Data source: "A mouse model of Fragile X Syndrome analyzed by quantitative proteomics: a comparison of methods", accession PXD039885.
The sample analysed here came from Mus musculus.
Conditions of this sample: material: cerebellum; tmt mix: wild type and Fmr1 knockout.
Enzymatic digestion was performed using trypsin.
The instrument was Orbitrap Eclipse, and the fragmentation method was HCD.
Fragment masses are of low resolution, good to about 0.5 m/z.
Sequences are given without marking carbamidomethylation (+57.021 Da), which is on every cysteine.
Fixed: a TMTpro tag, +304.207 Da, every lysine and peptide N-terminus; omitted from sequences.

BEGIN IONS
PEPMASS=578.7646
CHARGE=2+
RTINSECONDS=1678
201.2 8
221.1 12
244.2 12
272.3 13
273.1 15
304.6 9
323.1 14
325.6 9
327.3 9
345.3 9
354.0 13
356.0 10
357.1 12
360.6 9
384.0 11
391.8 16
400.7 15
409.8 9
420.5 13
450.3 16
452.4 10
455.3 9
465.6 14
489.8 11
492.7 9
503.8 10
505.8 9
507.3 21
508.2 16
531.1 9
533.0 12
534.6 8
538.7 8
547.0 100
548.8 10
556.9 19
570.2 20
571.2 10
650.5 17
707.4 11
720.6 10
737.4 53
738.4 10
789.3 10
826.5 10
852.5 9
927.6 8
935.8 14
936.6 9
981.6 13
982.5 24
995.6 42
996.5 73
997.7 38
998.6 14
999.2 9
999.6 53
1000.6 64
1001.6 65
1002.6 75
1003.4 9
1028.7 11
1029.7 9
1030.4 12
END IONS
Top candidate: DTEGCDR [very likely, 90%]
Modifications: only the fixed ones
Formula: C38[13C]7H74N12[15N]2O19S
Explained intensity: 14%
Bonds covered: 4 of 6
Species: Mus musculus
Measured neutral mass: 1155.515 Da
Residues whose order the peaks leave open: T2-E3, C5-D6
Peak annotations: 272.3 is y2-18, 450.3 is y3, 507.3 is y4, 650.5 is b3, 707.4 is b4, 737.4 is y6, 738.4 is y6 13C, 982.5 is b6